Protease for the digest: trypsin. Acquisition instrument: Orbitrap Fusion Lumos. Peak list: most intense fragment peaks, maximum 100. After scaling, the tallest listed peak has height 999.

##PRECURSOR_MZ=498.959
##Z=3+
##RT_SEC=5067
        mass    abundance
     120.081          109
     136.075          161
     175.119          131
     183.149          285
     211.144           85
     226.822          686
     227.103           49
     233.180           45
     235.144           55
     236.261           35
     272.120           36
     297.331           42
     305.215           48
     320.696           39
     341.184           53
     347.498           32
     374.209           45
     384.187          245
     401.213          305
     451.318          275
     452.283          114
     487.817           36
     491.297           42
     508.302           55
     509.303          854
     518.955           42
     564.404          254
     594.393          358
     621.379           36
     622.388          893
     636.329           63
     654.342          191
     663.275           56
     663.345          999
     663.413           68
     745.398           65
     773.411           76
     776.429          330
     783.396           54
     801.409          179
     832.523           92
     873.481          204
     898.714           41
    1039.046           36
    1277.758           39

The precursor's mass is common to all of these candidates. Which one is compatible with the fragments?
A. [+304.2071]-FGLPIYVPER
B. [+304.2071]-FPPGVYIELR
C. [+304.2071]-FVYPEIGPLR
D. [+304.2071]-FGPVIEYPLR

Candidate A. Matched fragment ions of the b and y series: 9 for A, 2 for B, 2 for C and 3 for D.

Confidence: 0.99
Annotated peaks:
* 663.345 = y5
* 622.388 = b3
* 509.303 = b2
* 594.393 = a3
* 776.429 = y6
* 401.213 = y3
* 183.149 = int(LP-CO)
* 384.187 = y3-NH3
* 873.481 = y7
* 136.075 = immonium Y
* 175.119 = y1
* 452.283 = b1
* 120.081 = immonium F
* 832.523 = b5
* 211.144 = int(LP)
* 227.103 = int(PE)
* 305.215 = whole tag
* 374.209 = int(PIY)
* 491.297 = b2-H2O